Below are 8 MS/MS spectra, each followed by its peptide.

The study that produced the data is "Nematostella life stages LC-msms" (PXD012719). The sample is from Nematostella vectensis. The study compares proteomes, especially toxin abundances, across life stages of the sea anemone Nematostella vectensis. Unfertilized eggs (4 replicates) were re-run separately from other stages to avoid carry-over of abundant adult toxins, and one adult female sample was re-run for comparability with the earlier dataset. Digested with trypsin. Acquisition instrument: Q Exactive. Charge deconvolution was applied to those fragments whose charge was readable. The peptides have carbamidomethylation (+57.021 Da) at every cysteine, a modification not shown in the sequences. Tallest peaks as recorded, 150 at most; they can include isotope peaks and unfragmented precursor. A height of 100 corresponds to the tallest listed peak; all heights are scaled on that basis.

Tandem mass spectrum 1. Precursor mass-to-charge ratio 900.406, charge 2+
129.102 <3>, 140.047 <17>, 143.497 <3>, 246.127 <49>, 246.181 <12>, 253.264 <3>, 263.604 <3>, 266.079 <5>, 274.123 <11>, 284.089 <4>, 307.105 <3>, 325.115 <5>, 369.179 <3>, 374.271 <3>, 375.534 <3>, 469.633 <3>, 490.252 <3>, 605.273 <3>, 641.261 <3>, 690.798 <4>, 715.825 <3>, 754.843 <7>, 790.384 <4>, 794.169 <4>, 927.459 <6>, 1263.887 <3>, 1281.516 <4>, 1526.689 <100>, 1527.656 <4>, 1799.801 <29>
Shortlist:
1. CIPVQCDHGKDEDVK, probability 0.90
Interpreted peaks:
1526.69  y13
246.13  a2
1799.80  prec
246.18  y2
274.12  b2
754.84  y13-18(2+)
927.46  y8
790.38  y7
129.10  y1-18
605.27  y5
490.25  y4

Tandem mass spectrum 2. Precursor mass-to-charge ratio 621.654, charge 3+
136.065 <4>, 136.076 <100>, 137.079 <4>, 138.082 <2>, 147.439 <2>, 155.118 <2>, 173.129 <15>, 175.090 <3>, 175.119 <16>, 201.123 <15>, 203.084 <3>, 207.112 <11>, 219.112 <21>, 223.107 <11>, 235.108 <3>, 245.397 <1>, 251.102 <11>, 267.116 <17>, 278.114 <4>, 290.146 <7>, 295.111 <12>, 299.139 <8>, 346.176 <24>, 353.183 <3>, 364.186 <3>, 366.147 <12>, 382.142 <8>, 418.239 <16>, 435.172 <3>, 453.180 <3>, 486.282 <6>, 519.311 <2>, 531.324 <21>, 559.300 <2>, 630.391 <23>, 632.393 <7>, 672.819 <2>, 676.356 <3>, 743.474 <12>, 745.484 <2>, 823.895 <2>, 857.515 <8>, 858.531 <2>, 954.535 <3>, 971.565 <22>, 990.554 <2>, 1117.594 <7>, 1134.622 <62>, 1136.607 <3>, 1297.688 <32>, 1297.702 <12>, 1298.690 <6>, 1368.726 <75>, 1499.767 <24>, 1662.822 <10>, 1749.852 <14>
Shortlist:
1. LSYMAYYNNLVLKDR, probability 0.99
Interpreted peaks:
136.08  immonium Y
1368.73  y11
1134.62  y9
1297.69  y10
1499.77  y12
346.18  b3-18
630.39  y5
971.57  y8
531.32  y4
267.12  internal-YM-28
418.24  y3
175.12  y1
173.13  a2
201.12  b2
1749.85  y14
366.15  internal-YMA
295.11  internal-YM
743.47  y6
251.10  internal-SY
207.11  internal-AY-28
223.11  internal-SY-28
1662.82  y13
382.14  internal-SYM
857.52  y7
290.15  y2
1117.59  y9-17
1298.69  y10 isotope
486.28  y8(2+)
137.08  immonium Y isotope
278.11  internal-YN
175.09  internal-MA-28
364.19  b3
954.54  y8-17
453.18  internal-SYMA
235.11  internal-AY
676.36  y11-17(2+)
203.08  internal-MA
559.30  y9-17(2+)

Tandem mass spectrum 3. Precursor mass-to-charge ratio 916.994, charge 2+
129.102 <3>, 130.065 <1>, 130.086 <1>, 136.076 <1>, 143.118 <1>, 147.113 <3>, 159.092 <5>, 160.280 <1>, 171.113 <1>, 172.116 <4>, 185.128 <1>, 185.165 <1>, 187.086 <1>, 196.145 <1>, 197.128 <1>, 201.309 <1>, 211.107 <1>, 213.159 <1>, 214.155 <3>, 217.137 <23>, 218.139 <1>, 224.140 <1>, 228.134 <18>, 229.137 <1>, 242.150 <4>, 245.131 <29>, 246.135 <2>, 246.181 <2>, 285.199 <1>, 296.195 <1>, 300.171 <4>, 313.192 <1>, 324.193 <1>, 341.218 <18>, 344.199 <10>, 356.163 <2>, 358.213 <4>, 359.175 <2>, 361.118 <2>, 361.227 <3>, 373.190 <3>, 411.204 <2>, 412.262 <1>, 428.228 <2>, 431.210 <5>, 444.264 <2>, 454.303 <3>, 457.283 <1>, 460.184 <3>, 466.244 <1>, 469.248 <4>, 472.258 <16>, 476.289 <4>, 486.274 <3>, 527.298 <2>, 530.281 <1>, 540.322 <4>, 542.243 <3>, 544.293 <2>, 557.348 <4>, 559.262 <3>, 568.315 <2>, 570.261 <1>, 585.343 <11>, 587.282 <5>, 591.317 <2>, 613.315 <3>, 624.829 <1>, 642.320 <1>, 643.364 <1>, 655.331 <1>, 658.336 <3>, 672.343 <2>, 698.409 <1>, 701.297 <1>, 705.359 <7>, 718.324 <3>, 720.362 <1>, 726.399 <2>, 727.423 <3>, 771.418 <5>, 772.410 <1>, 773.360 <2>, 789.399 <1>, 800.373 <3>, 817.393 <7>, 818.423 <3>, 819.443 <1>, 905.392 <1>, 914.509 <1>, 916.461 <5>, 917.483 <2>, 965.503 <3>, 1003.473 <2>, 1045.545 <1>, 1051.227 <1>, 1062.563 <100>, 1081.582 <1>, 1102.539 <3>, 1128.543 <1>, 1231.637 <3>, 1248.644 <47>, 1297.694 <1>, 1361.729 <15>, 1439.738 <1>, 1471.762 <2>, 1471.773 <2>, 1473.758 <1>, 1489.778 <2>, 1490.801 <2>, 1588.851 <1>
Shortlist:
1. MIVQLWPFINDMVVK, probability 0.99
Interpreted peaks:
1062.56  y9
1248.64  y10
245.13  b2
217.14  a2
228.13  internal-VQ
341.22  internal-IVQ
472.26  b4
1361.73  y11
585.34  b5
344.20  b3
705.36  y6
159.09  immonium W
587.28  internal-PFIND
771.42  b6
431.21  internal-WPF
242.15  internal-QL
557.35  a5
358.21  internal-PFI
300.17  internal-LW
476.29  y4
214.16  internal-QL-28
718.32  internal-PFINDM
454.30  internal-IVQL
129.10  y1-18
147.11  y1
460.18  internal-NDMV
965.50  y8
246.18  y2
544.29  internal-LWPF
428.23  internal-QLW
246.14  b2 isotope
591.32  y5
527.30  internal-VQLW
568.32  b5-17
1489.78  y12
361.12  internal-NDM
444.26  a4
1471.77  y12-18
218.14  a2 isotope
213.16  internal-IV
1588.85  y13
130.09  y1-17
229.14  internal-VQ isotope
624.83  y10(2+)
185.17  internal-IV-28
1045.55  y9-17

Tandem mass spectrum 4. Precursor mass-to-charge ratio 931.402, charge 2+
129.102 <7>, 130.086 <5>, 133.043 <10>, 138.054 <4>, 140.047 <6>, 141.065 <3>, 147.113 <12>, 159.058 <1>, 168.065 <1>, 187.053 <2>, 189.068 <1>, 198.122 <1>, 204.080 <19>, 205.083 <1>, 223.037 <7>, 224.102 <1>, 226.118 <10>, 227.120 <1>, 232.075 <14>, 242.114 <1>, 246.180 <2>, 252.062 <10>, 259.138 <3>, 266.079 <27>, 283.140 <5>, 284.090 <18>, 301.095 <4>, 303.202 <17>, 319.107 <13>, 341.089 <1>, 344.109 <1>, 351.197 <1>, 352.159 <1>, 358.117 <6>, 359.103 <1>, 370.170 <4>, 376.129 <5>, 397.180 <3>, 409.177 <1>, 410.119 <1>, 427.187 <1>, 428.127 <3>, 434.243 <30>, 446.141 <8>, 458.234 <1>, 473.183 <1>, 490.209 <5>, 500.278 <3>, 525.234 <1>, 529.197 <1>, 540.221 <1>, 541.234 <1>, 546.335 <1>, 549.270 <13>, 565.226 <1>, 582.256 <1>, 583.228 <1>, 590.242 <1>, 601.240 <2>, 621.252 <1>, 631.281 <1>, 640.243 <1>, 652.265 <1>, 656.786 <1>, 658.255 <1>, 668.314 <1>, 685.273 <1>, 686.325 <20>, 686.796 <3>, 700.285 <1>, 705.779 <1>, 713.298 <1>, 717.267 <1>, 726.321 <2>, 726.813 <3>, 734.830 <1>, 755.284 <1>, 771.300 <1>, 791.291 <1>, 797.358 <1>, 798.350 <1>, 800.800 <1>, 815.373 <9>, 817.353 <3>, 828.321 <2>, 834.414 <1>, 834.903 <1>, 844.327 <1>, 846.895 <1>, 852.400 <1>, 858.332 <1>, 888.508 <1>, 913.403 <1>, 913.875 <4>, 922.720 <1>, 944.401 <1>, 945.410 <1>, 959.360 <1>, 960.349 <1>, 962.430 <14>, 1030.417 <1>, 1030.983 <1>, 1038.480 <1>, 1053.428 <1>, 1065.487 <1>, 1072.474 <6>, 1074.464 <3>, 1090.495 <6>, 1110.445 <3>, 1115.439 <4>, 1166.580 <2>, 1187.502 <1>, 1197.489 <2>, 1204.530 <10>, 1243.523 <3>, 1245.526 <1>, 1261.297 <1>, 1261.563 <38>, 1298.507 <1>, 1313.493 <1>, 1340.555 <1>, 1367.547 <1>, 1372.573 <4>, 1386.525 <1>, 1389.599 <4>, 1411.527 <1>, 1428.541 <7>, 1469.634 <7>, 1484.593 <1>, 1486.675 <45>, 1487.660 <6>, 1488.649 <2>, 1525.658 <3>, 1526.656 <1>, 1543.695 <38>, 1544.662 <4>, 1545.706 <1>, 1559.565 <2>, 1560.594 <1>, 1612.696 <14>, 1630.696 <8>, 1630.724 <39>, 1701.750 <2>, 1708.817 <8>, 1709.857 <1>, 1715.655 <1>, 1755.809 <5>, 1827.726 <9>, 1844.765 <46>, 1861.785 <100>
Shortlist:
1. CASGPQGNQFEHDMGVK, probability 0.99
Interpreted peaks:
1861.79  prec
1486.68  y13
1630.72  y15
1543.70  y14
1261.56  y11
434.24  y4
686.33  y6
204.08  a2
303.20  y3
232.08  b2
962.43  y8
549.27  y5
319.11  b3
147.11  y1
226.12  internal-PQ
1204.53  y10
133.04  a1
815.37  y7
1469.63  y13-17
129.10  y1-18
1090.50  y9
358.12  b4-18
376.13  b4
283.14  internal-GPQ
130.09  y1-17
370.17  internal-SGPQ
301.10  b3-18
686.80  y12-17(2+)
397.18  internal-PQGN
246.18  y2
601.24  b6
1701.75  y16
798.35  y7-17
473.18  b5
224.10  internal-SGP-18
797.36  y7-18
583.23  b6-18
945.41  y8-17
631.28  y11(2+)
734.83  y13-18(2+)
1411.53  b13-17
189.07  internal-MG
658.26  b7
771.30  b14-18(2+)
705.78  b13-18(2+)
198.12  internal-PQ-28
755.28  b8-17
668.31  y6-18
242.11  internal-SGP
227.12  internal-PQ isotope
205.08  a2 isotope

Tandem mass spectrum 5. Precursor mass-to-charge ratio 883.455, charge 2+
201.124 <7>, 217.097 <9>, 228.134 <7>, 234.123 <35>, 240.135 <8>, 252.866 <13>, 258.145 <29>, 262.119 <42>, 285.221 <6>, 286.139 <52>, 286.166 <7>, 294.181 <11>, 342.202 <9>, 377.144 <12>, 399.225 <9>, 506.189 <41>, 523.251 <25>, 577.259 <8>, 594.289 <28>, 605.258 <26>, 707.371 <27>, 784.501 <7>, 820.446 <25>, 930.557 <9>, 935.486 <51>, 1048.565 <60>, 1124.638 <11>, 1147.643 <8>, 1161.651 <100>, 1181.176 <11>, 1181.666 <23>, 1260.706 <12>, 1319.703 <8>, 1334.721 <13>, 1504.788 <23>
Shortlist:
1. NFDEVLLDLLANDFK, probability 0.99
Interpreted peaks:
1161.65  y10
1048.57  y9
935.49  y8
262.12  b2
506.19  b4
234.12  a2
594.29  y5
707.37  y6
605.26  b5
523.25  y4
1504.79  y13
377.14  b3
1260.71  y11
294.18  y2
342.20  internal-EVL
577.26  y5-17

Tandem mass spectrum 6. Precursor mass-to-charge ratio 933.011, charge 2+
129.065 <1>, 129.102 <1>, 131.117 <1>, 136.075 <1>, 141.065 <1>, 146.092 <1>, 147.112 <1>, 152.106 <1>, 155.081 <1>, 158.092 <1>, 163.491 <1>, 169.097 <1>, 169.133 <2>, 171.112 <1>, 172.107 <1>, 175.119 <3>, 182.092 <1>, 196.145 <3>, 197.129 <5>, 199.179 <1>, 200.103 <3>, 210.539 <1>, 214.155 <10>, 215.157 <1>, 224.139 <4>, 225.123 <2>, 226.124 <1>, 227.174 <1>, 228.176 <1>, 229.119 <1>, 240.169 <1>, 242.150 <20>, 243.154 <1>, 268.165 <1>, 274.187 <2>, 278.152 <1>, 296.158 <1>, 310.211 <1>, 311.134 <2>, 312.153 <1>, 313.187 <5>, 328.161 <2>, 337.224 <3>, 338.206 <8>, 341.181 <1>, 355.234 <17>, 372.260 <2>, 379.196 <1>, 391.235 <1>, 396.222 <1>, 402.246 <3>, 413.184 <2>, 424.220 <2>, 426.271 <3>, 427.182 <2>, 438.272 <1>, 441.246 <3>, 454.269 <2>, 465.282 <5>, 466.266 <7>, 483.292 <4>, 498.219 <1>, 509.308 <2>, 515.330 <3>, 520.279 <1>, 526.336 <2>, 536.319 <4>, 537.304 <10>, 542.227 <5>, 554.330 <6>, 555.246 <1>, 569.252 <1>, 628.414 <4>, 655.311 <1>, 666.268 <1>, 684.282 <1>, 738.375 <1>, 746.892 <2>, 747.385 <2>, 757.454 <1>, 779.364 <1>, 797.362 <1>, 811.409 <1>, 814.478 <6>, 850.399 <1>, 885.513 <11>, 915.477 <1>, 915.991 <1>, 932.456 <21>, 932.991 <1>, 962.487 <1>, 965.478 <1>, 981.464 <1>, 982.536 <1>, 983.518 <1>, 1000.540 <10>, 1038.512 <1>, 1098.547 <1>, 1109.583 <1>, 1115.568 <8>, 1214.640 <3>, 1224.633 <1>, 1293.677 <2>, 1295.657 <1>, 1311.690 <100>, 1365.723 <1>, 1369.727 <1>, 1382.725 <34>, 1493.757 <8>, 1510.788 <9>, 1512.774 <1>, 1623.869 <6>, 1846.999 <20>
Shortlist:
1. QLLQAPVDDAGEILQVR, probability 0.99
Interpreted peaks:
1311.69  y12
1382.73  y13
242.15  b2
355.23  b3
885.51  y8
1000.54  y9
214.16  a2
537.30  b5-17
1510.79  y14
1493.76  y14-17
1115.57  y10
338.21  b3-17
466.27  b4-17
1623.87  y15
554.33  b5
814.48  y7
313.19  internal-LQA
197.13  internal-PV
465.28  b4-18
536.32  b5-18
483.29  b4
224.14  b2-18
628.41  y5
515.33  y4
402.25  y3
1214.64  y11
200.10  internal-QA
426.27  internal-LLQA
175.12  y1
337.22  b3-18
1293.68  y12-18
274.19  y2
225.12  b2-17
169.13  internal-PV-28
526.34  a5
427.18  internal-PVDD
746.89  y14-18(2+)
268.17  internal-APV
243.15  b2 isotope
498.22  internal-PVDDA
312.15  internal-PVD
396.22  internal-QAPV
129.07  internal-AG
227.17  internal-LL
199.18  internal-LL-28
172.11  internal-QA-28
962.49  b9-18
757.45  y6
215.16  a2 isotope
169.10  internal-AP
983.52  y9-17
226.12  b2-17 isotope
1098.55  y10-17
982.54  y9-18
228.18  internal-LL isotope
158.09  y1-17

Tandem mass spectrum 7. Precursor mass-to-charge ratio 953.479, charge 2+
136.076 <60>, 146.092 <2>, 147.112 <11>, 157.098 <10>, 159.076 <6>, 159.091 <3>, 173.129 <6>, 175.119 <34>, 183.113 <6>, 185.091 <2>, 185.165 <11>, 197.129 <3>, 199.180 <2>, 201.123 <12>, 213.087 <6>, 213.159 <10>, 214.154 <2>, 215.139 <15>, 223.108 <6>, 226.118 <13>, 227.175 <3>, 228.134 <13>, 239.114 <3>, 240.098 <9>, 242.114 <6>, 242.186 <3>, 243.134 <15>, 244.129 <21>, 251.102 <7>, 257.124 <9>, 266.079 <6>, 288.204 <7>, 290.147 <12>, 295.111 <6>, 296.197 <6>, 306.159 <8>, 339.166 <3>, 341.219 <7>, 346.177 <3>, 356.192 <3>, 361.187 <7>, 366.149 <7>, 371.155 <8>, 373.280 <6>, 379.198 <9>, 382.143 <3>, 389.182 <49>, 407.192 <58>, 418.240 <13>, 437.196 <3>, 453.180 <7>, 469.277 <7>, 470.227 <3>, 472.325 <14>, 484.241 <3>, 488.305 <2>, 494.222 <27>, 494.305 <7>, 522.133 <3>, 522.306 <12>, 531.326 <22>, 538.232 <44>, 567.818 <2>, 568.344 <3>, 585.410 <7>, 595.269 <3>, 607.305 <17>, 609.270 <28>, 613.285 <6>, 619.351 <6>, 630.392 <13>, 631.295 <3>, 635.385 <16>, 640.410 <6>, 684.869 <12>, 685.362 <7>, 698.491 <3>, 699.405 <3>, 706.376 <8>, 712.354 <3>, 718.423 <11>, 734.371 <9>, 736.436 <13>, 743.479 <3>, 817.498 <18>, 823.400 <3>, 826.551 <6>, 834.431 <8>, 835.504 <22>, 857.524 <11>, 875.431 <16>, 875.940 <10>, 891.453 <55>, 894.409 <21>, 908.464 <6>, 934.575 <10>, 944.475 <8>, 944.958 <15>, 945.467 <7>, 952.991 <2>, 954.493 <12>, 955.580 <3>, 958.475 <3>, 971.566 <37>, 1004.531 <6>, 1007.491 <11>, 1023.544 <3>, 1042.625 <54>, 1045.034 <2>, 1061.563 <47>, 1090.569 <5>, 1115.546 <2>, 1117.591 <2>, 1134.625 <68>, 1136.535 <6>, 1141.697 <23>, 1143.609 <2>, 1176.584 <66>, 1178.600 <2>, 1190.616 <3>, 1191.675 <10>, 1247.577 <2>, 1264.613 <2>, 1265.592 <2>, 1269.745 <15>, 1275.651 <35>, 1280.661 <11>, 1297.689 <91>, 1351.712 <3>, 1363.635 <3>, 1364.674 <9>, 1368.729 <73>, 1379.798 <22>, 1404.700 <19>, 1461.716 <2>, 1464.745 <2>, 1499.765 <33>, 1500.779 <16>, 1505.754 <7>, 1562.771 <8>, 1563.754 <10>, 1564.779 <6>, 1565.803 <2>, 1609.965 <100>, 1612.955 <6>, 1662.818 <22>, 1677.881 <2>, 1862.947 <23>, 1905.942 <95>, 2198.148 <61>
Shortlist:
1. LETGTEVDGLGQVLGMMR, probability 0.90
Interpreted peaks:
1905.94  prec
1176.58  y11
891.45  y8
1061.56  y10
1275.65  y12
175.12  y1
494.22  y4
1404.70  y13
607.31  y5
944.96  prec-17(2+)
243.13  b2
215.14  a2
228.13  internal-GLG
944.48  prec-18(2+)
706.38  y6
306.16  y2
834.43  y7
1562.77  y15
945.47  prec-17(2+) isotope
1505.75  y14
341.22  internal-QVL
1004.53  y9
613.29  b6-18
712.35  b7-18
484.24  b5-18
356.19  internal-GLGQ
437.20  y3
631.30  b6
823.40  y16-18(2+)

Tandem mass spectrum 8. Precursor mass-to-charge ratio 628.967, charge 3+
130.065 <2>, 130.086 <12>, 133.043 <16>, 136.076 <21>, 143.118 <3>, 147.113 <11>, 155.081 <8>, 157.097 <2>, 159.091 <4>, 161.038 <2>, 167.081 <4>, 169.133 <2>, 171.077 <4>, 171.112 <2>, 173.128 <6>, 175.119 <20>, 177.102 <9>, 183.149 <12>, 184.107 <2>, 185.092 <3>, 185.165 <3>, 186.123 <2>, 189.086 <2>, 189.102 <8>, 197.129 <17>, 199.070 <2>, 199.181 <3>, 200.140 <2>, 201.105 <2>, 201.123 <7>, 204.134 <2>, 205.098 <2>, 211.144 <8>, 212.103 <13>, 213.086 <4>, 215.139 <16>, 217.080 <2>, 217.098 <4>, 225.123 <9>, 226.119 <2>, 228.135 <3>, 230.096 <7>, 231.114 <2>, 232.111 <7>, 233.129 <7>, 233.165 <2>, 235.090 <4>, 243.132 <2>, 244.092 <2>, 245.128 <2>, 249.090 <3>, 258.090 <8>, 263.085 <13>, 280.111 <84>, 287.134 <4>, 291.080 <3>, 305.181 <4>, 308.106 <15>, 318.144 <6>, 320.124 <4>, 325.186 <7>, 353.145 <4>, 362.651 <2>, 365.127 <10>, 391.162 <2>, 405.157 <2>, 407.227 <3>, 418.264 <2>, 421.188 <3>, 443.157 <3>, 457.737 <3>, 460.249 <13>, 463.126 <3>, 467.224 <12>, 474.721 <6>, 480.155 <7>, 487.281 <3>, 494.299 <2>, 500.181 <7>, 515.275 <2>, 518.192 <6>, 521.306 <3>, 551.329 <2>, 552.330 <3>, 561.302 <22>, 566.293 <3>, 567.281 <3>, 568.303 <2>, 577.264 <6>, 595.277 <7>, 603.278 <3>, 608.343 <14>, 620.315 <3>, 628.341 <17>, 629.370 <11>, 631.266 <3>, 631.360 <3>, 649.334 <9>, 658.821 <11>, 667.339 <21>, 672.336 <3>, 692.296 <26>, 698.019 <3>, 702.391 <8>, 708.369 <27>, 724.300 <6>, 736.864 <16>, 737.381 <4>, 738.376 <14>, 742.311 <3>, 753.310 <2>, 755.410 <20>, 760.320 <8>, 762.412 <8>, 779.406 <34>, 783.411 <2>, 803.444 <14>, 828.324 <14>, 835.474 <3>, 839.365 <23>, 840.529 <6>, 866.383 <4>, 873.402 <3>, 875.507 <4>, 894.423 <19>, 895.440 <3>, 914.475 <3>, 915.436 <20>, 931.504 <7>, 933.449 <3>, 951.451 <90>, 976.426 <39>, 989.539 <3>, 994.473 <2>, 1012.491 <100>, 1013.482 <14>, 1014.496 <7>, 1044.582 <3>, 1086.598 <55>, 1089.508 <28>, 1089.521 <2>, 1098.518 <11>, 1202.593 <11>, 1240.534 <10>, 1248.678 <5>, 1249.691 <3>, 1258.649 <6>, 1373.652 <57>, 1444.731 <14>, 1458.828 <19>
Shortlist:
1. EIGPDTM[Oxidation]IPCFSFNLK, probability 0.99
Interpreted peaks:
1012.49  y8
1373.65  y11
755.41  y6
915.44  y7
133.04  immonium C(cam)
215.14  a2
608.34  y5
738.38  y6-17
130.09  y1-17
147.11  y1
225.12  b2-18
760.32  b7
595.28  b6-18
873.40  b8
742.31  b7-18
521.31  y4
994.47  y8-18
405.16  internal-PCF
243.13  b2